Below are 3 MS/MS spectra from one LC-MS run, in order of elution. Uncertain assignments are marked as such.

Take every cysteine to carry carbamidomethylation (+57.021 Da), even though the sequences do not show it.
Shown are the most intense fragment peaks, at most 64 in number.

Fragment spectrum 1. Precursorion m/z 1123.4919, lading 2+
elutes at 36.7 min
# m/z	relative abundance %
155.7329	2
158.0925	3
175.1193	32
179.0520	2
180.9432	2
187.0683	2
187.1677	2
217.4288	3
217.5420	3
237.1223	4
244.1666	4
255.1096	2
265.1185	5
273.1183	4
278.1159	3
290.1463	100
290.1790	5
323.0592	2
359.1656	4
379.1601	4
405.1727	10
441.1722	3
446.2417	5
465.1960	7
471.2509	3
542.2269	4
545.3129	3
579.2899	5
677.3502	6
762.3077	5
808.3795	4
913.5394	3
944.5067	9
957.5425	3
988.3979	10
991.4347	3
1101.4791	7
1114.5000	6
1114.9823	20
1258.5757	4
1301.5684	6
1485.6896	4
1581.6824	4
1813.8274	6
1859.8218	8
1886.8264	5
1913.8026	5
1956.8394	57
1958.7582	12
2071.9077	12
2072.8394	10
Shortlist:
1. TYNYWTVSSRPENNEN[Deamidated]DR (confidence 0.90)
Monoisotopic mass: 2244.9672 Da
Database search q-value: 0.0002
Explained peaks:
- 158.0925: y1-NH3
- 175.1193: y1
- 237.1223: a2
- 265.1185: b2
- 273.1183: y2-NH3
- 278.1159: int. YN
- 290.1463: y2
- 379.1601: b3
- 405.1727: y3
- 542.2269: b4
- 762.3077: y6
- 988.3979: y8
- 991.4347: y16^2
- 1114.5000: prec-H2O^2
- 1114.9823: prec-NH3^2
- 1258.5757: b10
- 1581.6824: b13-NH3
- 1956.8394: b16

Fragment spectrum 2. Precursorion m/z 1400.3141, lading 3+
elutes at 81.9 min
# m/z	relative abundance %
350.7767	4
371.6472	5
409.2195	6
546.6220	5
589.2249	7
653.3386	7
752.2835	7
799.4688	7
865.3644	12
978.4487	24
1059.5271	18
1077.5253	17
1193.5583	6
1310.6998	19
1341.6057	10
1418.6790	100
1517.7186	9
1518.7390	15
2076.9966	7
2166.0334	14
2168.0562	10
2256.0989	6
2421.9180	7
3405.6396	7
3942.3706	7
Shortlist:
1. SDRDDYLIVDSTNSNDGIENTENLVPFDYGSVMLYAR selected as M+1 (confidence 0.50)
2. SDRDDYLIVDSTNSN[Deamidated]DGIENTENLVPFDYGSVMLYAR (confidence 0.10)
3. SDRDDYLIVDSTNSNDGIEN[Deamidated]TENLVPFDYGSVMLYAR (confidence 0.10)
4. SDRDDYLIVDSTN[Deamidated]SNDGIENTENLVPFDYGSVMLYAR (confidence 0.10)
5. none of these (confidence 0.20)
Explained peaks, assuming the first:
- 409.2195: y3
- 589.2249: b5
- 653.3386: y5
- 752.2835: b6
- 865.3644: b7
- 978.4487: b8
- 1059.5271: y9
- 1077.5253: b9
- 1418.6790: y12
- 1517.7186: y13

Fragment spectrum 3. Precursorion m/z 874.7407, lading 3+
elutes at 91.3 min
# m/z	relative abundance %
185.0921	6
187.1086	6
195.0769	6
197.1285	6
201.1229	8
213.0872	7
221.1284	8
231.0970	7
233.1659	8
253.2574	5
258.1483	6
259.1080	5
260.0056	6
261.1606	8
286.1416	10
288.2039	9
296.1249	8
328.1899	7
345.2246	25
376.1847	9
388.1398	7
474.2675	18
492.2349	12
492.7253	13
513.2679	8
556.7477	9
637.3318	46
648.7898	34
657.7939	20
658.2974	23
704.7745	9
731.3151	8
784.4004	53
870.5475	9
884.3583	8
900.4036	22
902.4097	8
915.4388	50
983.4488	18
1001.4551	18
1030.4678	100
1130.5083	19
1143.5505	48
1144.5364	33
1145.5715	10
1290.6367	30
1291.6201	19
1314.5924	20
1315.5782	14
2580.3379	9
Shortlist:
1. LN[Deamidated]GLNGSNETETTFIDMFYEGLR (confidence 0.90)
2. LNGLN[Deamidated]GSNETETTFIDMFYEGLR (confidence 0.05)
Monoisotopic mass: 2621.1955 Da
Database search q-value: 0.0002
Explained peaks, assuming the first:
- 201.1229: a2
- 213.0872: int. ET-H2O
- 231.0970: int. ET
- 233.1659: int. FI-CO
- 258.1483: a3
- 261.1606: int. FI
- 286.1416: b3
- 288.2039: y2
- 345.2246: y3
- 376.1847: int. FID
- 474.2675: y4
- 513.2679: b5
- 637.3318: y5
- 784.4004: y6
- 900.4036: b9
- 915.4388: y7
- 983.4488: y16^2
- 1001.4551: b10
- 1030.4678: y8
- 1130.5083: b11
- 1143.5505: y9
- 1314.5924: b13-H2O
- 1315.5782: b13-NH3

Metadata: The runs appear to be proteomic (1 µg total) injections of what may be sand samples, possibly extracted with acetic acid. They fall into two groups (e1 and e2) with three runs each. Peptides were produced with trypsin as the protease. Which fragmentation method? HCD.